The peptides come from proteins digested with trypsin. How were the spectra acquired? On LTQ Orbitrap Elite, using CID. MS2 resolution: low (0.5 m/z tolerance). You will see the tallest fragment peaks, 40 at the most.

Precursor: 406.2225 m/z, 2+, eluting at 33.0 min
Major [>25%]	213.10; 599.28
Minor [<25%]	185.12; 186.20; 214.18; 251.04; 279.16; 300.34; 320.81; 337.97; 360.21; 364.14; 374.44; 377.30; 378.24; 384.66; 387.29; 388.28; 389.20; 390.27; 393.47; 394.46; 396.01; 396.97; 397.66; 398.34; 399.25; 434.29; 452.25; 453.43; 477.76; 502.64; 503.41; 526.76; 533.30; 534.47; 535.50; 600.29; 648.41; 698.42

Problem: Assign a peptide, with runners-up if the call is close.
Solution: LVFSAM(+15.99)K [0.90]

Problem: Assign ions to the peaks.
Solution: 185.12 a2 | 213.10 b2 | 360.21 b3 | 396.97 prec-H2O^2 | 434.29 y4-H2O | 452.25 y4 | 599.28 y5 | 600.29 y5 isotope | 698.42 y6

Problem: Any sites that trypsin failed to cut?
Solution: None were missed.

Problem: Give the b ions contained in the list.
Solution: b2 and b3.